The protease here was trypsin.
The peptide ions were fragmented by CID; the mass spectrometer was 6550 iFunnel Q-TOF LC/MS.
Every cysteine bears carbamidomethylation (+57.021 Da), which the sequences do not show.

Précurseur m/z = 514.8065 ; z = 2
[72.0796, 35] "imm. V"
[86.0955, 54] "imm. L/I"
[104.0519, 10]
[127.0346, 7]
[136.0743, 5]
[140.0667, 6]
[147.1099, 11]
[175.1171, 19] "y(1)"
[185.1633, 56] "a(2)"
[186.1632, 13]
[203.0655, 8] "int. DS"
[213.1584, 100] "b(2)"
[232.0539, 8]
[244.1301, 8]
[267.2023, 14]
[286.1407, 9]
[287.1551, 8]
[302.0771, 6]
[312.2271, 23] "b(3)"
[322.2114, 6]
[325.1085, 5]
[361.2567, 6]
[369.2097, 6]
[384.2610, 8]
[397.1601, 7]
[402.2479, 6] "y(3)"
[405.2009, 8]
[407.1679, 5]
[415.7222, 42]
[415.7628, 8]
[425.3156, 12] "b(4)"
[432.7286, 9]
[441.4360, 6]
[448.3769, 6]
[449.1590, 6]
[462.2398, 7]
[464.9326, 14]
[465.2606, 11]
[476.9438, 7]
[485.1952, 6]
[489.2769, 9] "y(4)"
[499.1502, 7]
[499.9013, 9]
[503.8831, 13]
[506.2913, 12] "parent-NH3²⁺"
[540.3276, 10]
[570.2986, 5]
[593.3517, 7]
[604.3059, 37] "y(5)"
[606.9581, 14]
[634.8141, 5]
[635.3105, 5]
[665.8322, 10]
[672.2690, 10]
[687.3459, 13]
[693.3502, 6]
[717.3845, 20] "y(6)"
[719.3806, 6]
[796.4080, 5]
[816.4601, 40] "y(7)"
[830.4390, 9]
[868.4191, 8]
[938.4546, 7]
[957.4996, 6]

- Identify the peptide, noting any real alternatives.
  VLVLDSVQR
Match confidence: 99%

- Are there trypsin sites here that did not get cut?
  No, none.